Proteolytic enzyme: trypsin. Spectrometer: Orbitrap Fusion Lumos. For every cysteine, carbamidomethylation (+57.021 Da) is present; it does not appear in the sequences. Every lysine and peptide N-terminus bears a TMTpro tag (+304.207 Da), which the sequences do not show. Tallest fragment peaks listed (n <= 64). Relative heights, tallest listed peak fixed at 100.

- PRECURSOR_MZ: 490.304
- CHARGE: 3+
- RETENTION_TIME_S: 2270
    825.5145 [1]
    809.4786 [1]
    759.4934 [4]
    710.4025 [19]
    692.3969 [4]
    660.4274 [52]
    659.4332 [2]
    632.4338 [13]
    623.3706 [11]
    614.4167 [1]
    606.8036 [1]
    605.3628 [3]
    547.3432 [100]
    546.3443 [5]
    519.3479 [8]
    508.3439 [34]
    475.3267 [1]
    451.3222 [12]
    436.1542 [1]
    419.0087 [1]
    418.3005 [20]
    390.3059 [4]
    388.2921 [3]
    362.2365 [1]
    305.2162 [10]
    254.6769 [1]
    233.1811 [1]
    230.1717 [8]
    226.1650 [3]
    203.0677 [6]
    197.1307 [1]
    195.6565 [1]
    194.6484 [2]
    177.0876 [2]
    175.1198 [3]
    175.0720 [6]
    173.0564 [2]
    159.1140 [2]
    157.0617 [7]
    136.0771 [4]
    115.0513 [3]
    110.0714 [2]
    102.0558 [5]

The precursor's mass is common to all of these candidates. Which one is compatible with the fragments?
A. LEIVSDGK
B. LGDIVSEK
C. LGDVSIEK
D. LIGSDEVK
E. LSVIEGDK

A
The matched b and y ions number 11 for A, 4 for B, 4 for C, 3 for D and 4 for E.

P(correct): 99%
Ion assignments: 102.0558: imm E, 173.0564: int(DG), 175.0720: int(SD-CO), 203.0677: int(SD), 226.1650: y1++, 254.6769: y2++, 305.2162: cleaved tag, 390.3059: a1, 418.3005: b1, 451.3222: y1, 508.3439: y2, 519.3479: a2, 547.3432: b2, 605.3628: y3-H2O, 623.3706: y3, 632.4338: a3, 660.4274: b3, 692.3969: y4-H2O, 710.4025: y4, 759.4934: b4, 809.4786: y5